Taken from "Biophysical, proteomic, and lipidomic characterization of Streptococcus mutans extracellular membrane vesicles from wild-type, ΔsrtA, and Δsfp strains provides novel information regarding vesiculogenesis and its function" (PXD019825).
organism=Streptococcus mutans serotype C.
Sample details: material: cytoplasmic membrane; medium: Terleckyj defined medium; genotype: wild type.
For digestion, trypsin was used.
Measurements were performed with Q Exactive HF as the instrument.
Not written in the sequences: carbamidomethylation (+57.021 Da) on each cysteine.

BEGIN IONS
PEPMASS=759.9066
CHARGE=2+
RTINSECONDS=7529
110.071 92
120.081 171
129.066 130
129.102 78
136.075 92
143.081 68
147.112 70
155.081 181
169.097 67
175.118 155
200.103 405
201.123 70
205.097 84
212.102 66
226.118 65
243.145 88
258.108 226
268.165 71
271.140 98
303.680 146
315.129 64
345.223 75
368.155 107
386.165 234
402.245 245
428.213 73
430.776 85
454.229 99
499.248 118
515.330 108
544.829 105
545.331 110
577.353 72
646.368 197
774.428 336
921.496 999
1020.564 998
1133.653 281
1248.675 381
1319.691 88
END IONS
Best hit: GAAADIVFQMLGGIR
Confidence in the match: almost certain
Formula: C67H111N19O19S; Precursor error: -2.5 ppm; Share of listed intensity explained: 75%; Bond coverage: 12 of 14; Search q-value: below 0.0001; Organism: Streptococcus mutans
Ions assigned: 120.081 -> immonium F | 129.066 -> b2 | 143.081 -> internal AA | 175.118 -> y1 | 200.103 -> b3 | 243.145 -> a4 | 258.108 -> internal AAD | 271.140 -> b4 | 345.223 -> y3 | 368.155 -> b5-H2O | 386.165 -> b5 | 402.245 -> y4 | 499.248 -> b6 | 515.330 -> y5 | 646.368 -> y6 | 774.428 -> y7 | 921.496 -> y8 | 1020.564 -> y9 | 1133.653 -> y10 | 1248.675 -> y11